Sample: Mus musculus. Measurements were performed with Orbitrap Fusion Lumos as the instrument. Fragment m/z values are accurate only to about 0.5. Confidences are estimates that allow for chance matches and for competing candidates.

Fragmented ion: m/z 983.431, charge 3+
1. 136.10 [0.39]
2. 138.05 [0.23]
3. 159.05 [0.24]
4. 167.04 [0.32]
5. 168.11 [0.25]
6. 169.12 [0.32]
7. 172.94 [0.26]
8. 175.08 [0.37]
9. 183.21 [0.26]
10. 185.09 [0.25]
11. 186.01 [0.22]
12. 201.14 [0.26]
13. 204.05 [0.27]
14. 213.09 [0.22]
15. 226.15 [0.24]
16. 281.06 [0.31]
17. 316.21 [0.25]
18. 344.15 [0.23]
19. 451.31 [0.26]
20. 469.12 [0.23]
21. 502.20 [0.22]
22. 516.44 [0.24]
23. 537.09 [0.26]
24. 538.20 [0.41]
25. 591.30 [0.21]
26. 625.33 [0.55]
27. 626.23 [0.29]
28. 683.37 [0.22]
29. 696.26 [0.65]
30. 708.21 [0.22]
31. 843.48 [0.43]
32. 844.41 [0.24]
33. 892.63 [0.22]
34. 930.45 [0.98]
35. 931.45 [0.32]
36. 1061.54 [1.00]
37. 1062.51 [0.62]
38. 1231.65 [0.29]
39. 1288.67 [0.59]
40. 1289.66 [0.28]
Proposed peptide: ASS[Phospho]PNSTVSNNSTEGFGGIMSFASSLYR [likely]; ASSPNS[Phospho]TVSNNSTEGFGGIMSFASSLYR [unlikely]; ASSPNST[Phospho]VSNNSTEGFGGIMSFASSLYR [unlikely]; AS[Phospho]SPNSTVSNNSTEGFGGIMSFASSLYR [unlikely]
Protein match: MAP kinase-activating death domain protein (Madd, Q80U28) | Location: 827-854
Annotated peaks (first sequence):
1. 136.10 [0.39] "Imm-Y"
2. 138.05 [0.23] "unassigned"
3. 159.05 [0.24] "b2"
4. 167.04 [0.32] "unassigned"
5. 168.11 [0.25] "unassigned"
6. 169.12 [0.32] "unassigned"
7. 172.94 [0.26] "unassigned"
8. 175.08 [0.37] "y1"
9. 183.21 [0.26] "unassigned"
10. 185.09 [0.25] "unassigned"
11. 186.01 [0.22] "unassigned"
12. 201.14 [0.26] "unassigned"
13. 204.05 [0.27] "unassigned"
14. 213.09 [0.22] "unassigned"
15. 226.15 [0.24] "y3²⁺"
16. 281.06 [0.31] "unassigned"
17. 316.21 [0.25] "unassigned"
18. 344.15 [0.23] "unassigned"
19. 451.31 [0.26] "y3"
20. 469.12 [0.23] "unassigned"
21. 502.20 [0.22] "unassigned"
22. 516.44 [0.24] "unassigned"
23. 537.09 [0.26] "b5"
24. 538.20 [0.41] "y4"
25. 591.30 [0.21] "unassigned"
26. 625.33 [0.55] "y5"
27. 626.23 [0.29] "y5+i"
28. 683.37 [0.22] "unassigned"
29. 696.26 [0.65] "y6"
30. 708.21 [0.22] "b7-NH3 or b15-H3PO4²⁺"
31. 843.48 [0.43] "y7"
32. 844.41 [0.24] "y7+i"
33. 892.63 [0.22] "unassigned"
34. 930.45 [0.98] "y8"
35. 931.45 [0.32] "y8+i"
36. 1061.54 [1.00] "y9"
37. 1062.51 [0.62] "y9+i"
38. 1231.65 [0.29] "y11"
39. 1288.67 [0.59] "y12"
40. 1289.66 [0.28] "y12+i"